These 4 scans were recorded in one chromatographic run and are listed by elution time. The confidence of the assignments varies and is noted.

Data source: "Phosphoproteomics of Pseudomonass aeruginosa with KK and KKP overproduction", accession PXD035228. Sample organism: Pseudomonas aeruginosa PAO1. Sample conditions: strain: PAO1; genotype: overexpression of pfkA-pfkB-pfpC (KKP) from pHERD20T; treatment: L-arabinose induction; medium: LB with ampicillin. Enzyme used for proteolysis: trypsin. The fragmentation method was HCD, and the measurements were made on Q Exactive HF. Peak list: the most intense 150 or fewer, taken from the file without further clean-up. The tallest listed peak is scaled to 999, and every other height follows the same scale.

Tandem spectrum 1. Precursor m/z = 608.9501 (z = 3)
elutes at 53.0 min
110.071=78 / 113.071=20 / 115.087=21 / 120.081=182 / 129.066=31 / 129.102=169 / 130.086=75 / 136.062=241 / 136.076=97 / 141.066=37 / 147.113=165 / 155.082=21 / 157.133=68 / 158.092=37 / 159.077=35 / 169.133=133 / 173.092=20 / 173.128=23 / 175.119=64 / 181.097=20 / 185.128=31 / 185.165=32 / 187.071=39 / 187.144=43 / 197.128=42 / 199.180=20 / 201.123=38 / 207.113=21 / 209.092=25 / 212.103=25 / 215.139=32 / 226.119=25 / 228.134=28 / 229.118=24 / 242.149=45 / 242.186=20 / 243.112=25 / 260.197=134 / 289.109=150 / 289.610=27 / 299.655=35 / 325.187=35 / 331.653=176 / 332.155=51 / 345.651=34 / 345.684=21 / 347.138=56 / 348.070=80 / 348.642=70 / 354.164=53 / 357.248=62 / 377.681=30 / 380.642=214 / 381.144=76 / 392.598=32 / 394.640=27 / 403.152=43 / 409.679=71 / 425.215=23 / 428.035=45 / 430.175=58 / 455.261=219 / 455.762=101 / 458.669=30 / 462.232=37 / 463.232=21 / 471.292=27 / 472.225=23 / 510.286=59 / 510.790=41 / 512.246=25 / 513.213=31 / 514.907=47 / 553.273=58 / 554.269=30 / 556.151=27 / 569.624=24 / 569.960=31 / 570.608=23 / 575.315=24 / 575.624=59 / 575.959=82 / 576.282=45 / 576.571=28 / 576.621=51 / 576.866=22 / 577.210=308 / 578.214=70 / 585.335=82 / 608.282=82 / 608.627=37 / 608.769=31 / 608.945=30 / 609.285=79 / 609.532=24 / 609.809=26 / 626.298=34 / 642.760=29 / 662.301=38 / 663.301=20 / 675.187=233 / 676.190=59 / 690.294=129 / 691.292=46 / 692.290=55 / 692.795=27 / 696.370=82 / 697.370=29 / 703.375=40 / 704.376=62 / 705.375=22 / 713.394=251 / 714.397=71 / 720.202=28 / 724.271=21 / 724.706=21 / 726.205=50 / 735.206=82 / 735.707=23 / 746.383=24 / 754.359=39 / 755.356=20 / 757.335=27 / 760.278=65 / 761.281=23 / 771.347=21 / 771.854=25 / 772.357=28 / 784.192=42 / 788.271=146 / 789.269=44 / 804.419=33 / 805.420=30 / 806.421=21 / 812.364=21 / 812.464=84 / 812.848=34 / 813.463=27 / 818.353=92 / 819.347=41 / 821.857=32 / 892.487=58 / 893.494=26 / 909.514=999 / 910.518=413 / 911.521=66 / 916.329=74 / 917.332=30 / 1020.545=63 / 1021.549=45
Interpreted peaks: 147.113 -> y1 | 260.197 -> y2 | 357.248 -> y3 | 471.292 -> y4 | 585.335 -> y5 | 713.394 -> y6 | 812.464 -> y7 | 909.514 -> y8 | 455.261 -> y8 2+ | 347.138 -> b3 | 675.187 -> b5 | 788.271 -> b6 | 916.329 -> b7 | 129.102 -> y1-H2O | 130.086 -> y1-NH3 | 242.186 -> y2-H2O | 696.370 -> y6-NH3 | 892.487 -> y8-NH3 | 1020.545 -> y9-NH3 | 155.082 -> b2-CH4SO | 430.175 -> b4-H3PO4 | 577.210 -> b5-H3PO4 | 690.294 -> b6-H3PO4 | 724.271 -> b6-CH4SO | 818.353 -> b7-H3PO4 | 760.278 -> a6 | 169.133 -> PV-CO internal | 197.128 -> PV internal | 212.103 -> NP internal | 226.119 -> QP internal | 228.134 -> VQ internal | 242.149 -> IQ internal | 325.187 -> QPV internal | 553.273 -> PVQNN internal | 455.762 -> y8 2+ M+1 | 578.214 -> b5-H3PO4 M+1 | 676.190 -> b5 M+1 | 691.292 -> b6-H3PO4 M+1 | 697.370 -> y6-NH3 M+1 | 714.397 -> y6 M+1 | 761.281 -> a6 M+1 | 789.269 -> b6 M+1 | 813.463 -> y7 M+1 | 893.494 -> y8-NH3 M+1 | 910.518 -> y8 M+1 | 911.521 -> y8 M+2 | 917.332 -> b7 M+1 | 1021.549 -> y9-NH3 M+1
Leading candidate: M[+15.9949]AQT[+79.9663]M[+15.9949]IQPVQNNPLK
Estimated confidence: 99%
Modifications: oxidation on M1, phosphorylation on T4 and oxidation on M5
From protein: Fha1 (fha1, Q9I751)
Species: Pseudomonas aeruginosa
Observed mass: 1823.828 Da

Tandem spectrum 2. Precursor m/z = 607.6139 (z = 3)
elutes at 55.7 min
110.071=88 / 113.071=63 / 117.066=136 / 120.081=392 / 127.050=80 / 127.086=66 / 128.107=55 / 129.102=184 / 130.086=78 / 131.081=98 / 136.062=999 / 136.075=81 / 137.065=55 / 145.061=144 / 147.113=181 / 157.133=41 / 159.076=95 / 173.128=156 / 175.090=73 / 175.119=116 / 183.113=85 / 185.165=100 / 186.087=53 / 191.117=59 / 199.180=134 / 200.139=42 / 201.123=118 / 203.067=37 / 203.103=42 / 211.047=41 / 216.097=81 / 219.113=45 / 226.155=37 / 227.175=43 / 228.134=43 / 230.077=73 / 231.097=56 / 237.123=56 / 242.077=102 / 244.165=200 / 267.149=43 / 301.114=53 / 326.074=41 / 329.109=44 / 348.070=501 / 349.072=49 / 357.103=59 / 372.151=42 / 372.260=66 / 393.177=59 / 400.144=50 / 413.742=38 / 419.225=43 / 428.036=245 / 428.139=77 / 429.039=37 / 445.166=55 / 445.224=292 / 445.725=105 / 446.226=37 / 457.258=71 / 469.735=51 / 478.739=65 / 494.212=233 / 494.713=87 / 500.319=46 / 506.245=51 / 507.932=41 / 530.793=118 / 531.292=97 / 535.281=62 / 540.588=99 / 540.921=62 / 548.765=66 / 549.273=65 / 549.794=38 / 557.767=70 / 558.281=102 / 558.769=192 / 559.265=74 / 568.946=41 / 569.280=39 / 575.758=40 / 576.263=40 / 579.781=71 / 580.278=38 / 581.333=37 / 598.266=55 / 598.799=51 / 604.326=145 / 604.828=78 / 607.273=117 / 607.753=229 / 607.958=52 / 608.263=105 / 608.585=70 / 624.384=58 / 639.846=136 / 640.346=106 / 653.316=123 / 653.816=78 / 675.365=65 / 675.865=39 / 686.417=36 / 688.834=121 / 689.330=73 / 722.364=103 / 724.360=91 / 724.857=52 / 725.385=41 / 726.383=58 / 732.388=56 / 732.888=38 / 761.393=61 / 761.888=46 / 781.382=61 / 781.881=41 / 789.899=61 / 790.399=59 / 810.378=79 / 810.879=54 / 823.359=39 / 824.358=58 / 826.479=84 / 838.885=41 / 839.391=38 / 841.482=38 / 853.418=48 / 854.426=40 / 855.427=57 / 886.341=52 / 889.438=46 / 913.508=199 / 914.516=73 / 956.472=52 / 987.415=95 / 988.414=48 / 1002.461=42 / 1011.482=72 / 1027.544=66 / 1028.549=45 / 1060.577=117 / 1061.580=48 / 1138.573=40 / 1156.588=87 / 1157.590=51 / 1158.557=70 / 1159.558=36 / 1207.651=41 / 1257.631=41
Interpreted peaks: 147.113 -> y1 | 244.165 -> y2 | 372.260 -> y3 | 500.319 -> y4 | 686.417 -> y6 | 853.418 -> y7 | 1011.482 -> y9 | 506.245 -> y9 2+ | 1158.557 -> y10 | 579.781 -> y10 2+ | 653.316 -> y11 2+ | 688.834 -> y12 2+ | 838.885 -> y15 2+ | 145.061 -> b2 | 445.166 -> b5 | 129.102 -> y1-H2O | 130.086 -> y1-NH3 | 226.155 -> y2-H2O | 826.479 -> y8-H3PO4 | 413.742 -> y8-H3PO4 2+ | 913.508 -> y9-H3PO4 | 457.258 -> y9-H3PO4 2+ | 1060.577 -> y10-H3PO4 | 530.793 -> y10-H3PO4 2+ | 1207.651 -> y11-H3PO4 | 604.326 -> y11-H3PO4 2+ | 639.846 -> y12-H3PO4 2+ | 675.365 -> y13-H3PO4 2+ | 732.388 -> y14-H3PO4 2+ | 789.899 -> y15-H3PO4 2+ | 127.050 -> b2-H2O | 242.077 -> b3-H2O | 357.103 -> b4-NH3 | 428.139 -> b5-NH3 | 117.066 -> a2 | 301.114 -> DNA internal | 326.074 -> SAS[+79.9663] internal | 372.151 -> DNAA internal | 120.081 -> F immonium | 531.292 -> y10-H3PO4 2+ M+1 | 580.278 -> y10 2+ M+1 | 604.828 -> y11-H3PO4 2+ M+1 | 640.346 -> y12-H3PO4 2+ M+1 | 653.816 -> y11 2+ M+1 | 675.865 -> y13-H3PO4 2+ M+1 | 689.330 -> y12 2+ M+1 | 732.888 -> y14-H3PO4 2+ M+1 | 790.399 -> y15-H3PO4 2+ M+1 | 839.391 -> y15 2+ M+1 | 854.426 -> y7 M+1 | 914.516 -> y9-H3PO4 M+1 | 1061.580 -> y10-H3PO4 M+1 | 1159.558 -> y10 M+1
Leading candidate: GSDNAAFFSAS[+79.9663]SVQKPK
Estimated confidence: 50%
Alternative assignments: GSDNAAFFSASS[+79.9663]VQKPK (45%)
The doubt is over which residue is modified.
From protein: Type VI secretion system contractile sheath large subunit (PA1658, Q9I367)
Species: Pseudomonas aeruginosa
Observed mass: 1819.820 Da

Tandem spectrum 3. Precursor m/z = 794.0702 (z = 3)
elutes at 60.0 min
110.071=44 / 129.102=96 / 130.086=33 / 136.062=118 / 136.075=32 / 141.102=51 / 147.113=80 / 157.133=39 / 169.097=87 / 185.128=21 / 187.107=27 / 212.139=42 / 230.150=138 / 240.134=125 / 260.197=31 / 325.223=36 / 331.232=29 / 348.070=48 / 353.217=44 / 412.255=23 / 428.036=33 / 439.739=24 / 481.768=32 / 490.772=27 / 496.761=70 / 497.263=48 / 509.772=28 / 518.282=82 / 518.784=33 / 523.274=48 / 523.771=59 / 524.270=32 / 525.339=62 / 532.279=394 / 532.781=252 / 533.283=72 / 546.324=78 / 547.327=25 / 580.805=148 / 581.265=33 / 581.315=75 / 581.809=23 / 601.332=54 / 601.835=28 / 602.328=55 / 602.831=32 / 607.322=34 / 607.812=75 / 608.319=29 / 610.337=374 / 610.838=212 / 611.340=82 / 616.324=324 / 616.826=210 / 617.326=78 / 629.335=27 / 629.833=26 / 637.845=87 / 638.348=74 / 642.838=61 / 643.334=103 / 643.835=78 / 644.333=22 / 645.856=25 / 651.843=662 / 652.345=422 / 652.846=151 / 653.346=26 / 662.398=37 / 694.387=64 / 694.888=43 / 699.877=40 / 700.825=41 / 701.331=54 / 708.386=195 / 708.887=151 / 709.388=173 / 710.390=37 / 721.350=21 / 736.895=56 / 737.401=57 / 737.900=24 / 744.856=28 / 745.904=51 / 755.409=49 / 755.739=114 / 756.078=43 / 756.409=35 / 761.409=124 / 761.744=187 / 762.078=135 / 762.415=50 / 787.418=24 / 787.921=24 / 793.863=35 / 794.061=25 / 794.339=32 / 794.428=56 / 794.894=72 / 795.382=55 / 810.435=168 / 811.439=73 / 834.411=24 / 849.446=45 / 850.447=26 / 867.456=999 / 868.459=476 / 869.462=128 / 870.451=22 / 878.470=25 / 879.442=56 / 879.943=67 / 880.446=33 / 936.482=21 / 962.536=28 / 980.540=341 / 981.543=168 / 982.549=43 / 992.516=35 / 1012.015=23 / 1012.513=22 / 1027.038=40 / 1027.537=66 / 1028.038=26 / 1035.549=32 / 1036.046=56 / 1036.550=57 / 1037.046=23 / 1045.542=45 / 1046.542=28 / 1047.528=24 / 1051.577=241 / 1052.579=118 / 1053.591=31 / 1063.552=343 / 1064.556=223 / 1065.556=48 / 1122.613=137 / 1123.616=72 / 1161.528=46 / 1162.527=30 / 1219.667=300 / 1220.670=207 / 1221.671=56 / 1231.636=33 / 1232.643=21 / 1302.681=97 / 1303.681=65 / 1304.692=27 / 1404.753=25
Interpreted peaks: 147.113 -> y1 | 260.197 -> y2 | 331.232 -> y3 | 546.324 -> y5 | 810.435 -> y7 | 867.456 -> y8 | 980.540 -> y9 | 490.772 -> y9 2+ | 1051.577 -> y10 | 1122.613 -> y11 | 1219.667 -> y12 | 610.337 -> y12 2+ | 645.856 -> y13 2+ | 1404.753 -> y14 | 879.442 -> y17 2+ | 230.150 -> b2 | 1161.528 -> b10 | 581.265 -> b10 2+ | 700.825 -> b13 2+ | 129.102 -> y1-H2O | 130.086 -> y1-NH3 | 849.446 -> y8-H2O | 962.536 -> y9-H2O | 481.768 -> y9-H2O 2+ | 601.332 -> y12-H2O 2+ | 1027.038 -> y20-H3PO4 2+ | 212.139 -> b2-H2O | 412.255 -> b4-H3PO4 | 525.339 -> b5-H3PO4 | 662.398 -> b6-H3PO4 | 878.470 -> b8-H3PO4 | 439.739 -> b8-H3PO4 2+ | 992.516 -> b9-H3PO4 | 496.761 -> b9-H3PO4 2+ | 1063.552 -> b10-H3PO4 | 532.279 -> b10-H3PO4 2+ | 580.805 -> b11-H3PO4 2+ | 1231.636 -> b12-H3PO4 | 616.324 -> b12-H3PO4 2+ | 1302.681 -> b13-H3PO4 | 651.843 -> b13-H3PO4 2+ | 708.386 -> b14-H3PO4 2+ | 736.895 -> b15-H3PO4 2+ | 787.418 -> b16-H3PO4 2+ | 1012.015 -> b20-H3PO4 2+ | 761.409 -> p-H3PO4 3+ | 141.102 -> AP-CO internal | 157.133 -> AI-CO internal | 169.097 -> AP internal | 185.128 -> AI internal | 240.134 -> APA internal | 353.217 -> PAAI internal | 110.071 -> H immonium | 136.075 -> Y immonium | 497.263 -> b9-H3PO4 2+ M+1 | 532.781 -> b10-H3PO4 2+ M+1 | 533.283 -> b10-H3PO4 2+ M+2 | 547.327 -> y5 M+1 | 601.835 -> y12-H2O 2+ M+1 | 610.838 -> y12 2+ M+1 | 611.340 -> y12 2+ M+2 | 616.826 -> b12-H3PO4 2+ M+1 | 617.326 -> b12-H3PO4 2+ M+2 | 652.345 -> b13-H3PO4 2+ M+1 | 652.846 -> b13-H3PO4 2+ M+2 | 653.346 -> b13-H3PO4 2+ M+3 | 701.331 -> b13 2+ M+1 | 708.887 -> b14-H3PO4 2+ M+1 | 709.388 -> b14-H3PO4 2+ M+2 | 737.401 -> b15-H3PO4 2+ M+1 | 737.900 -> b15-H3PO4 2+ M+2 | 761.744 -> p-H3PO4 3+ M+1 | 762.078 -> p-H3PO4 3+ M+2 | 762.415 -> p-H3PO4 3+ M+3 | 787.921 -> b16-H3PO4 2+ M+1 | 811.439 -> y7 M+1 | 850.447 -> y8-H2O M+1 | 868.459 -> y8 M+1 | 869.462 -> y8 M+2 | 879.943 -> y17 2+ M+1 | 880.446 -> y17 2+ M+2 | 981.543 -> y9 M+1 | 982.549 -> y9 M+2 | 1012.513 -> b20-H3PO4 2+ M+1 | 1027.537 -> y20-H3PO4 2+ M+1 | 1028.038 -> y20-H3PO4 2+ M+2 | 1052.579 -> y10 M+1 | 1053.591 -> y10 M+2 | 1064.556 -> b10-H3PO4 M+1 | 1065.556 -> b10-H3PO4 M+2 | 1123.616 -> y11 M+1 | 1162.527 -> b10 M+1 | 1220.670 -> y12 M+1 | 1221.671 -> y12 M+2 | 1232.643 -> b12-H3PO4 M+1 | 1303.681 -> b13-H3PO4 M+1 | 1304.692 -> b13-H3PO4 M+2
Leading candidate: TKT[+79.9663]VIHTDNAPAAIGTYSQAIK
Estimated confidence: 95%
Modifications: phosphorylation on T3
From protein: RidA family protein (PA5339, Q9HTL9)
Species: Pseudomonas aeruginosa
Observed mass: 2379.189 Da

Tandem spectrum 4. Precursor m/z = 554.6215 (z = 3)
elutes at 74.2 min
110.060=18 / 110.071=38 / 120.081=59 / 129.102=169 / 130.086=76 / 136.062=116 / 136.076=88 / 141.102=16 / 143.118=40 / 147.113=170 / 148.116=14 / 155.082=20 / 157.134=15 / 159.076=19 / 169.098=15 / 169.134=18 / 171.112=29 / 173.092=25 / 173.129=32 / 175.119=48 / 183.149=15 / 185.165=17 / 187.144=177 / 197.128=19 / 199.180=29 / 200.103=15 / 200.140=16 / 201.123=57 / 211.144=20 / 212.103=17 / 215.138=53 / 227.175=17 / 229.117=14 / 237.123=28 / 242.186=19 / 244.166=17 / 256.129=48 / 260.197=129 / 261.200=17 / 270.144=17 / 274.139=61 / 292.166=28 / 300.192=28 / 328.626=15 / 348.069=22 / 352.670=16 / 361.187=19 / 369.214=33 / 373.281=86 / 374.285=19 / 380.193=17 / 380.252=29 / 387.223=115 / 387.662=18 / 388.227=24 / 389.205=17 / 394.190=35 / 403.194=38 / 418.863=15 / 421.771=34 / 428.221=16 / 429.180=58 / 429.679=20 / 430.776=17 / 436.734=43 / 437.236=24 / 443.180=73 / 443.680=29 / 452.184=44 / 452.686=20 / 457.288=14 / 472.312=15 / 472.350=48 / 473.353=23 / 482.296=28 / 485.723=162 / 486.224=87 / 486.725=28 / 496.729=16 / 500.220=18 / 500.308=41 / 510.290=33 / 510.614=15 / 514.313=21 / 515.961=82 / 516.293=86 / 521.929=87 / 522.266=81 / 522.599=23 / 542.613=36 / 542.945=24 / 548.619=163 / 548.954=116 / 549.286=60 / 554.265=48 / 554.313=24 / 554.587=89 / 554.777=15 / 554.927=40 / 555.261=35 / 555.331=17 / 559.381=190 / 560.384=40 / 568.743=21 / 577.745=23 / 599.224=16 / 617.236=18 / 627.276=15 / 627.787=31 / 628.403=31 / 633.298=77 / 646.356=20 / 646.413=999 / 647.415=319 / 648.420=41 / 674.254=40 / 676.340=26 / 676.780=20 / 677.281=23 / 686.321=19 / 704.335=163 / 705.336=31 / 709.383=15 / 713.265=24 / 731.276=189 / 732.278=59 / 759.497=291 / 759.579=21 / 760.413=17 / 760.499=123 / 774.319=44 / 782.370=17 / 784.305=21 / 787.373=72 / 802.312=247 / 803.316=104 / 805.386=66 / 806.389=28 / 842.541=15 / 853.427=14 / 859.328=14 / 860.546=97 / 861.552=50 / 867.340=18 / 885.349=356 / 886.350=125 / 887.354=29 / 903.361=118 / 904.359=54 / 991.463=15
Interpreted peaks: 147.113 -> y1 | 260.197 -> y2 | 373.281 -> y3 | 187.144 -> y3 2+ | 472.350 -> y4 | 559.381 -> y5 | 646.413 -> y6 | 759.497 -> y7 | 380.252 -> y7 2+ | 860.546 -> y8 | 430.776 -> y8 2+ | 292.166 -> b2 | 617.236 -> b5 | 674.254 -> b6 | 731.276 -> b7 | 802.312 -> b8 | 903.361 -> b9 | 452.184 -> b9 2+ | 129.102 -> y1-H2O | 130.086 -> y1-NH3 | 242.186 -> y2-H2O | 628.403 -> y6-H2O | 842.541 -> y8-H2O | 421.771 -> y8-H2O 2+ | 457.288 -> y9-H2O 2+ | 514.313 -> y11-H2O 2+ | 361.187 -> b3-H3PO4 | 599.224 -> b5-H2O | 328.626 -> b6-H2O 2+ | 633.298 -> b7-H3PO4 | 713.265 -> b7-H2O | 704.335 -> b8-H3PO4 | 784.305 -> b8-H2O | 352.670 -> b8-H3PO4 2+ | 805.386 -> b9-H3PO4 | 885.349 -> b9-H2O | 403.194 -> b9-H3PO4 2+ | 443.180 -> b9-H2O 2+ | 709.383 -> b15-H3PO4 2+ | 774.319 -> a8 | 548.619 -> p-H2O 3+ | 155.082 -> AT-H2O internal | 159.076 -> GT internal | 173.092 -> AT internal | 173.129 -> LS-CO internal | 197.128 -> TL-H2O internal | 199.180 -> LL-CO internal | 201.123 -> LS internal | 215.138 -> TL internal | 227.175 -> LL internal | 256.129 -> SSV-H2O internal | 274.139 -> SSV internal | 300.192 -> SVL internal | 387.223 -> LSSV internal | 389.205 -> TLSS internal | 136.076 -> Y immonium | 148.116 -> y1 M+1 | 261.200 -> y2 M+1 | 374.285 -> y3 M+1 | 388.227 -> LSSV internal M+1 | 443.680 -> b9-H2O 2+ M+1 | 452.686 -> b9 2+ M+1 | 473.353 -> y4 M+1 | 548.954 -> p-H2O 3+ M+1 | 549.286 -> p-H2O 3+ M+2 | 560.384 -> y5 M+1 | 647.415 -> y6 M+1 | 648.420 -> y6 M+2 | 705.336 -> b8-H3PO4 M+1 | 732.278 -> b7 M+1 | 760.499 -> y7 M+1 | 803.316 -> b8 M+1 | 806.389 -> b9-H3PO4 M+1 | 861.552 -> y8 M+1 | 886.350 -> b9-H2O M+1 | 887.354 -> b9-H2O M+2 | 904.359 -> b9 M+1
Leading candidate: KYS[+79.9663]GTGGATLSSVLLK
Estimated confidence: 85%
Alternative assignments: KYSGT[+79.9663]GGATLSSVLLK (10%)
The doubt is over which residue is modified.
Modifications: phosphorylation on S3
From protein: Putative 2C-like protein phosphatase (PA4673.14, C6JW52)
Species: Pseudomonas aeruginosa
Observed mass: 1660.843 Da